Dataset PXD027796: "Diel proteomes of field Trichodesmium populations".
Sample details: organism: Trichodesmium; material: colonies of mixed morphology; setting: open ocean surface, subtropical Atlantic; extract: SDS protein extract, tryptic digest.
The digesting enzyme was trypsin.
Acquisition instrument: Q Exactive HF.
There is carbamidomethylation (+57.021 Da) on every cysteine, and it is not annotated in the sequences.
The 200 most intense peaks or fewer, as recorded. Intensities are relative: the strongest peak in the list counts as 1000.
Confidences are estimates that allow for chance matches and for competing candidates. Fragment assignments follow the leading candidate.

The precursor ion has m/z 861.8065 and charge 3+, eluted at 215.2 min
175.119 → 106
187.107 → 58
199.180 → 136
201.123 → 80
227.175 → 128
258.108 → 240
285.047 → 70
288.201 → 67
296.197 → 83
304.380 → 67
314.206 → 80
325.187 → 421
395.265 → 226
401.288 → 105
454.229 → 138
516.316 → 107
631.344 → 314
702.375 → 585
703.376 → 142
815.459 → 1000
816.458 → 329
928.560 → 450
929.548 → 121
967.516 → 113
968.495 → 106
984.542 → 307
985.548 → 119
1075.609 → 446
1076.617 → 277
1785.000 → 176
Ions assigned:
175.119  y1 +R
288.201  y2 +L
401.288  y3 +I
516.316  y4 +D
631.344  y5 +D
702.375  y6 +A
815.459  y7 +I
928.560  y8 +I
1075.609  y9 +F
227.175  b2 +LL
314.206  b3 +S
984.542  b9
296.197  b3-H2O
395.265  b4-H2O
967.516  b9-NH3
199.180  a2
187.107  internal-SV
201.123  internal-LS
258.108  internal-QE
325.187  internal-PVQ
454.229  internal-PVQE
703.376  y6+i
816.458  y7+i
985.548  b9+i
1076.617  y9+i
Putative peptide: LLSVINDQTPVQEAFIIADDILR (firm, 99%)
Explained intensity: 92%; Cleavages seen: 12 of 22; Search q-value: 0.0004; Neutral mass: 2582.398 Da; Stretches of unproven order: V4-T9, P10-A14